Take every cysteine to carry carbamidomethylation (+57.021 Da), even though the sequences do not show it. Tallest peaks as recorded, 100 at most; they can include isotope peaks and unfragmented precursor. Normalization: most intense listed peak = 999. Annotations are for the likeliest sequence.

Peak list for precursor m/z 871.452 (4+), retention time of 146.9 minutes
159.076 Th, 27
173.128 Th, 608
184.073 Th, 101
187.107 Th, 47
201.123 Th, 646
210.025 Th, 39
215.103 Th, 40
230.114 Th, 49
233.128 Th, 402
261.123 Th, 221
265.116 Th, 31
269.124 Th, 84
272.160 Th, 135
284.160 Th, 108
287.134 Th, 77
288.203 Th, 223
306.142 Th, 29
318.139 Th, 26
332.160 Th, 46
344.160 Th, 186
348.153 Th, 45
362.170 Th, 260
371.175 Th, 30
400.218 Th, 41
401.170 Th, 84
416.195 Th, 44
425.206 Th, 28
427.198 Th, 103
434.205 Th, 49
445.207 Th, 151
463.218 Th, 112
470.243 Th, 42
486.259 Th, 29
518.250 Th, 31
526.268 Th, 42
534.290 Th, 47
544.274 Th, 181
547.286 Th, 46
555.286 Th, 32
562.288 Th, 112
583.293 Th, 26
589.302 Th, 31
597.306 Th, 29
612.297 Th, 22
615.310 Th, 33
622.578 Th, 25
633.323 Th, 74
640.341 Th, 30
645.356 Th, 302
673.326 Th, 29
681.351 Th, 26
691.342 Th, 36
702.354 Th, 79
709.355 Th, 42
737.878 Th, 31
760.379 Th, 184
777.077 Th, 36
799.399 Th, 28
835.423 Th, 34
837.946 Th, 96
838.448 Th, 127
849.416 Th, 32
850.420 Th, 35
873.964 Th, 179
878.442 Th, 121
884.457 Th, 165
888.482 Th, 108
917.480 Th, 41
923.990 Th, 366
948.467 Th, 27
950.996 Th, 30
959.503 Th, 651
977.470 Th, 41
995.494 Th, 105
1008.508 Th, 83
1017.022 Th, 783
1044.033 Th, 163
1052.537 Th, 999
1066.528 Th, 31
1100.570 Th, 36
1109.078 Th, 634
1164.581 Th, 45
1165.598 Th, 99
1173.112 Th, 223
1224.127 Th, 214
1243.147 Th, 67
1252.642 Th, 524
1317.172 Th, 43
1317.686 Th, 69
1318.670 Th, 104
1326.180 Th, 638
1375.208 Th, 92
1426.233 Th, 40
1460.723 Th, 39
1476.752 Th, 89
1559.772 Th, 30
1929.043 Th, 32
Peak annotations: {"288.203": "y2", "645.356": "y5", "760.379": "y6", "888.482": "y7", "1318.670": "y11", "737.878": "y12++", "837.946": "y14++", "923.990": "y16++", "959.503": "y17++", "1017.022": "y18++", "1052.537": "y19++", "1109.078": "y20++", "1173.112": "y21++", "1375.208": "y25++", "201.123": "b2", "272.160": "b3", "633.323": "b6", "400.218": "y3-NH3", "1100.570": "y9-H2O", "950.996": "y17-NH3++", "1008.508": "y18-NH3++", "1044.033": "y19-NH3++", "1164.581": "y21-NH3++", "1243.147": "y23-H2O++", "1317.172": "y24-NH3++", "615.310": "b6-H2O", "1224.127": "b24-NH3++", "1460.723": "b28-NH3++", "173.128": "a2", "159.076": "GT internal", "187.107": "DV-CO internal", "215.103": "DV internal", "230.114": "TQ internal", "233.128": "PY-CO internal", "261.123": "PY internal", "265.116": "YT internal", "269.124": "GTQ-H2O internal", "287.134": "GTQ internal", "306.142": "FGT internal", "332.160": "APY internal", "344.160": "PYT-H2O internal", "362.170": "PYT internal", "434.205": "FGTQ internal", "463.218": "PYTT internal", "562.288": "PYTTV internal", "709.355": "PYTTVF internal", "838.448": "y14++ isotope", "1317.686": "y24-NH3++ isotope"}
Sequences that fit:
1. SLAPYTTVFGTQLADATATVRAEVMKDVEELR 0.99
Modifications: none
Formula: C152H248N40O51S
Monoisotopic mass: 3481.7763 Da
Matched intensity: 70%
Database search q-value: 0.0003
Measured neutral mass: 3481.779 Da

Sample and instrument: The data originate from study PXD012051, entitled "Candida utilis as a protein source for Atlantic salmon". Species of origin: Salmo salar. Recorded for this sample: material: blood plasma. The enzyme used for digestion was trypsin. The peptides were measured on Q Exactive.